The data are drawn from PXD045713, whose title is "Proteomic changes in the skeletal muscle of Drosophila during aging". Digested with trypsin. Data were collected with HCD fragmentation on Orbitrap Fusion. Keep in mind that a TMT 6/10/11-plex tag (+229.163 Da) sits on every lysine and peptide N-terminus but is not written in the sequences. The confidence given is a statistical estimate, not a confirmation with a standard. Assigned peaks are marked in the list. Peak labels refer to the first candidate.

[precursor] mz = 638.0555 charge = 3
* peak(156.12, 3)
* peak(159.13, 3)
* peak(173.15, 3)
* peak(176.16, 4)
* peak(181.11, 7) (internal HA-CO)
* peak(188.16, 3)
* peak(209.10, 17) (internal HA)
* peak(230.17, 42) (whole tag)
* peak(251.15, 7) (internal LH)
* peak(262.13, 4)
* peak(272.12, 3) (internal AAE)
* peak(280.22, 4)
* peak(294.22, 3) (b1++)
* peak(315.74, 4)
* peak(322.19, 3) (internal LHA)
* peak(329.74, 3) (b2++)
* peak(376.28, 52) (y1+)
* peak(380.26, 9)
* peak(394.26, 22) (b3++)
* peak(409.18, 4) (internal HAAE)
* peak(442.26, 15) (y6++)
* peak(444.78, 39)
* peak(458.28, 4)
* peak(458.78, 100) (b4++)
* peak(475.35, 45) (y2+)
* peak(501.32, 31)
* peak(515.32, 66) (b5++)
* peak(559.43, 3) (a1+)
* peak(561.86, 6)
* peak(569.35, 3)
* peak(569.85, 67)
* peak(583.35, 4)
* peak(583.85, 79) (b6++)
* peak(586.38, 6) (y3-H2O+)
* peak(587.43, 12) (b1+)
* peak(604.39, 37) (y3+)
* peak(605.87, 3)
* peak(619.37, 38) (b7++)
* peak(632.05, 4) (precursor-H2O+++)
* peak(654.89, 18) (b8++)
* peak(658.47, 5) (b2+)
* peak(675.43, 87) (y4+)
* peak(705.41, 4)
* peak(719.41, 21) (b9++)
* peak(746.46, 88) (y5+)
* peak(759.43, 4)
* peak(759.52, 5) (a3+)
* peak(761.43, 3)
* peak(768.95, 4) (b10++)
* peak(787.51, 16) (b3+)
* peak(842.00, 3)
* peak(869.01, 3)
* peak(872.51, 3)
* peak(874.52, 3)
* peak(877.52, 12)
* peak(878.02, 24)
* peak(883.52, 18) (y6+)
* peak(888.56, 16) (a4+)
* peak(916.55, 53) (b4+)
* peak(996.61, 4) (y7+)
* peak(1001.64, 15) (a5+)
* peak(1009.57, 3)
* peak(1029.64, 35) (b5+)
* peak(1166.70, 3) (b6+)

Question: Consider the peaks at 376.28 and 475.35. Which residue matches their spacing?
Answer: The gap equals 99.07 and corresponds to valine (V), which has a residue mass of 99.07.

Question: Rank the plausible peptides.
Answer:
  KAEELHAAEVK 99%

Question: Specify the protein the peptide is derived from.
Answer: Myosin heavy chain, muscle (Mhc, P05661), residues 857 to 867 (not unique: other genes encoding it, 1).

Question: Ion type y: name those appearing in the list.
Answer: y1, y2, y3, y4, y5, y6 and y7.